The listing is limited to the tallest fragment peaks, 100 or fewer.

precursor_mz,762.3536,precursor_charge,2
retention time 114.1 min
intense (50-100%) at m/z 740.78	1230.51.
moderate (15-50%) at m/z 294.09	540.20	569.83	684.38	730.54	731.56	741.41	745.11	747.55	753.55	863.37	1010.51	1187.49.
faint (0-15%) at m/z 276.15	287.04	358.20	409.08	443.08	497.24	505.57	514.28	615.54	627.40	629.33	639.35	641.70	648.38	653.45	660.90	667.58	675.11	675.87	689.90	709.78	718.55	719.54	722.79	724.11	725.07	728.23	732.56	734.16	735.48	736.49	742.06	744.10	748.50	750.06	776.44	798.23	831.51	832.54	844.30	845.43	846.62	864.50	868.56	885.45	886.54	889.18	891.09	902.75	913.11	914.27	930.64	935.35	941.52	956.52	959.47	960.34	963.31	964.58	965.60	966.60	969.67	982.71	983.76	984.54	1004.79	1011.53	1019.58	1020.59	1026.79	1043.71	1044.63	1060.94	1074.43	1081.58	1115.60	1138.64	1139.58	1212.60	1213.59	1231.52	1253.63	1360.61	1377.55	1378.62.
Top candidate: [Carbamyl]-INDGAFSHVMDFK, probability 0.90
Mods: carbamylation on the N-terminus; Monoisotopic mass: 1522.6875 Da; Matched intensity: 51%; Backbone bonds with an ion: 12 of 12; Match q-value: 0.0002; From protein: Ribonuclease 3 (rnc, P51833); Protein's organism: Bacillus subtilis; Observed mass: 1522.693 Da
What each peak is: 276.15 = y2-H2O+; 294.09 = y2+; 358.20 = a3+; 409.08 = y3+; 443.08 = b4+; 497.24 = b5-NH3+; 514.28 = b5+; 540.20 = y4+; 569.83 = y10++; 639.35 = y5+; 684.38 = y12++; 753.55 = precursor-H2O++; 776.44 = y6+; 845.43 = y7-H2O+; 846.62 = y7-H2O+ isotope; 863.37 = y7+; 864.50 = y7+ isotope; 885.45 = b8+; 886.54 = b8+ isotope; 984.54 = b9+; 1010.51 = y8+; 1011.53 = y8+ isotope; 1081.58 = y9+; 1115.60 = b10+; 1138.64 = y10+; 1139.58 = y10+ isotope; 1212.60 = b11-H2O+; 1213.59 = b11-NH3+; 1230.51 = b11+; 1231.52 = b11+ isotope; 1253.63 = y11+; 1360.61 = b12-NH3+; 1377.55 = b12+; 1378.62 = b12+ isotope

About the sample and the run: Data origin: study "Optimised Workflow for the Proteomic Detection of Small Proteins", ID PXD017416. Sample species: Bacillus subtilis subsp. subtilis str. 168. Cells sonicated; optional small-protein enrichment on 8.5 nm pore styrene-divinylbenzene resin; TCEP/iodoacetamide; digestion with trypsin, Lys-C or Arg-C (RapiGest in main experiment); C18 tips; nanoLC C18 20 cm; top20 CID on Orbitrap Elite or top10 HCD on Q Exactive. Recorded for this sample: strain: 168 trp+; material: cells; extract: Lys-C digest; method: LTQ Orbitrap Elite, CID. The protease used was trypsin. The method of fragmentation was CID. Fragment masses are of low resolution, good to about 0.5 m/z.